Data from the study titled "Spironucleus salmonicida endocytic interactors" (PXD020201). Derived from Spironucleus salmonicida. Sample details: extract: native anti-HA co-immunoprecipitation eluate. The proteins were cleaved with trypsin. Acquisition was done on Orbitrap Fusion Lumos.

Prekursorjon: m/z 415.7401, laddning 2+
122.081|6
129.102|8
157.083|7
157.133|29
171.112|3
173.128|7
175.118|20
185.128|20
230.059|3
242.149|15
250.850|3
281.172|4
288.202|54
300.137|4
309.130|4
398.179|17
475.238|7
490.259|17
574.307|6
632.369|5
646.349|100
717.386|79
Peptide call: IAGVSDLR (firm)
Mods: none
Chemical formula: C35H63N11O12
Monoisotopic mass: 829.4658 Da
Explained intensity: 80%
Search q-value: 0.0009
Source protein: Cleavage/polyadenylation specificity factor A subunit C-terminal domain-containing protein (SS50377_14098, V6LZ44)
Order taken from the database: S5-D6
Ions assigned: 157.133 a2; 175.118 y1; 185.128 b2; 242.149 b3; 288.202 y2; 490.259 y4; 646.349 y6; 717.386 y7